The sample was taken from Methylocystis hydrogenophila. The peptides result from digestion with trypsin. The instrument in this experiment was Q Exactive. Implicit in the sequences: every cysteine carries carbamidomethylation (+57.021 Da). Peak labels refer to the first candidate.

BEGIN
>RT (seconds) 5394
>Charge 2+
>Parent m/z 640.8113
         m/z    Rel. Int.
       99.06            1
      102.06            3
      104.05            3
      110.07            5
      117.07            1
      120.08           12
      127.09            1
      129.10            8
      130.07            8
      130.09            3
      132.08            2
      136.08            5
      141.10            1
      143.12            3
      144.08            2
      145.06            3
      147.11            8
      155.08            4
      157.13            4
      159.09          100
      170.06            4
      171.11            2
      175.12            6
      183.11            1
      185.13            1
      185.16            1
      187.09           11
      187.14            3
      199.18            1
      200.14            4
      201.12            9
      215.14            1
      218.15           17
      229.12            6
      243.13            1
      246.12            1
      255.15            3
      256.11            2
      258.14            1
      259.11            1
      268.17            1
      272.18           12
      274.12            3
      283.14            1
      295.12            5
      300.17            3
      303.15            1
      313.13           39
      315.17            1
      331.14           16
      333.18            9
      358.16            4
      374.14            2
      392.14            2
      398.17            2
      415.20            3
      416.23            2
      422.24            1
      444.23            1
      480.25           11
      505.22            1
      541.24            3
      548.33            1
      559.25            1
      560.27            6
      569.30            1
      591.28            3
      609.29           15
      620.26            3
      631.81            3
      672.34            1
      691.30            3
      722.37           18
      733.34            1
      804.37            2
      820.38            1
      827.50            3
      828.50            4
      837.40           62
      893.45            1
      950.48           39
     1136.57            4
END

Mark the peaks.
y1+ (147.11) | y2+ (218.15) | y3+ (333.18) | y4+ (480.25) | y5+ (609.29) | y6+ (722.37) | y7+ (837.40) | y8+ (950.48) | y9+ (1136.57) | b2+ (145.06) | b3+ (331.14) | b4+ (444.23) | b5+ (559.25) | b6+ (672.34) | y1-H2O+ (129.10) | y1-NH3+ (130.09) | y2-H2O+ (200.14) | y2-NH3+ (201.12) | y3-H2O+ (315.17) | y5-H2O+ (591.28) | y7-NH3+ (820.38) | y9-NH3++ (560.27) | b3-H2O+ (313.13) | b5-H2O+ (541.24) | a2+ (117.07) | a3+ (303.15) | a4+ (416.23) | precursor-H2O++ (631.81) | IE-CO internal (215.14) | LD internal (229.12) | IE internal (243.13) | SW-CO internal (246.12) | SW-H2O internal (256.11) | WL-CO internal (272.18) | SW internal (274.12) | WL internal (300.17) | DIE internal (358.16) | EFD-H2O internal (374.14) | EFD internal (392.14) | WLD internal (415.20) | immonium E (102.06) | immonium F (120.08) | immonium W (159.09)

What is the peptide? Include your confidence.
GSWLDIEFDAK
Confidence in the match: 99%

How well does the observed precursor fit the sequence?
The m/z calculates to 640.8115, so the error is -0.3 ppm.

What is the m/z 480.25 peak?
The ion at m/z 480.25 is y4+, corresponding to the last 4 residues (FDAK), charge 1+.

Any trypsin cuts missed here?
None were missed.

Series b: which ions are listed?
b2, b3, b4, b5 and b6.